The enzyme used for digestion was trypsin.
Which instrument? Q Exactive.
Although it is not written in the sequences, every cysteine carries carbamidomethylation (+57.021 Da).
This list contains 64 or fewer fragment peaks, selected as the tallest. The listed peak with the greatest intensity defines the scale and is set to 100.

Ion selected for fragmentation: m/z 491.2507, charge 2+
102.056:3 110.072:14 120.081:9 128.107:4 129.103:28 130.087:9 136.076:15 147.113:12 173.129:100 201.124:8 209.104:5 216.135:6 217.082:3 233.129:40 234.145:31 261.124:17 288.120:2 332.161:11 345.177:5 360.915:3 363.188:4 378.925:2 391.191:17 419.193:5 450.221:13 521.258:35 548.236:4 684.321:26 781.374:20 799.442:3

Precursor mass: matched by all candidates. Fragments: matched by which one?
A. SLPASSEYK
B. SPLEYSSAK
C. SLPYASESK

Candidate C, SLPYASESK. b and y ion matches: 5 for A, 2 for B and 9 for C.

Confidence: 99%
Labelled peaks:
* 102.056 = Imm-E
* 129.103 = y1-H2O
* 130.087 = y1-NH3
* 136.076 = Imm-Y
* 147.113 = y1
* 173.129 = a2
* 201.124 = b2
* 216.135 = y2-H2O
* 217.082 = int SE
* 233.129 = int PY-CO
* 234.145 = y2
* 261.124 = int PY
* 288.120 = int ASE
* 332.161 = int PYA
* 345.177 = y3-H2O
* 363.188 = y3
* 391.191 = y7²⁺
* 419.193 = int PYAS
* 450.221 = y4
* 521.258 = y5
* 548.236 = int PYASE
* 684.321 = y6
* 781.374 = y7